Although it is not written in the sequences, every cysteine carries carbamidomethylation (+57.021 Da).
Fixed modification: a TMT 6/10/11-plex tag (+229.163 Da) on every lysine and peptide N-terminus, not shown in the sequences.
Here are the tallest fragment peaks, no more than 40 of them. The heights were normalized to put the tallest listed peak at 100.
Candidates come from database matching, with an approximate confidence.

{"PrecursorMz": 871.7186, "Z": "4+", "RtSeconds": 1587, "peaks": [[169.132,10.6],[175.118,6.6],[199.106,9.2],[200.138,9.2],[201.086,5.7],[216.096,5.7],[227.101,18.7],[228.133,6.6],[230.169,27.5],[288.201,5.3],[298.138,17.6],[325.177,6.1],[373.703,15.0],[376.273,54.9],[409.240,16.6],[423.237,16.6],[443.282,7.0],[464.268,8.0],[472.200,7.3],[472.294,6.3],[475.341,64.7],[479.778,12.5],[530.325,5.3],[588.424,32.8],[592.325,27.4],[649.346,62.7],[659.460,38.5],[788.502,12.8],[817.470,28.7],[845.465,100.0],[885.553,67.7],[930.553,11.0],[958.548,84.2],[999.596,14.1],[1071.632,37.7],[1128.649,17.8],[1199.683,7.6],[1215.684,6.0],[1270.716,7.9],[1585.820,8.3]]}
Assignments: {"int. PE-CO": 199.11, "int. NI-CO": 200.14, "int. AE": 201.09, "int. SQ": 216.10, "int. PE": 227.10, "int. NI": 228.13, "cleaved tag": 230.17, "int. PEA": 298.14, "y1": 376.27, "y6²⁺": 443.28, "b2": 464.27, "int. NIED": 472.20, "y2": 475.34, "y3": 588.42, "b3": 592.33, "b4": 649.35, "y4": 659.46, "y5": 788.50, "a6": 817.47, "b6": 845.47, "y6": 885.55, "a7": 930.55, "b7": 958.55, "y7": 999.60, "b8": 1071.63, "b9": 1128.65, "y9": 1199.68, "b10": 1215.68, "y10": 1270.72}
Leading candidate: SFQGPVLIGSSQGGVNIEDVAAENPEAIVK
Estimated confidence: 0.99
Also possible: none in contention
Bond coverage: 17 of 29; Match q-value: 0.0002; Neutral mass: 3482.845 Da; Order not shown by the fragments: S1-F2, P5-V6, S11-V20, A22-E23

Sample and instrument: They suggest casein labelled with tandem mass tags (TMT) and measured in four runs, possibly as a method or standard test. Digestion protease: trypsin. Peptide fragmentation: HCD.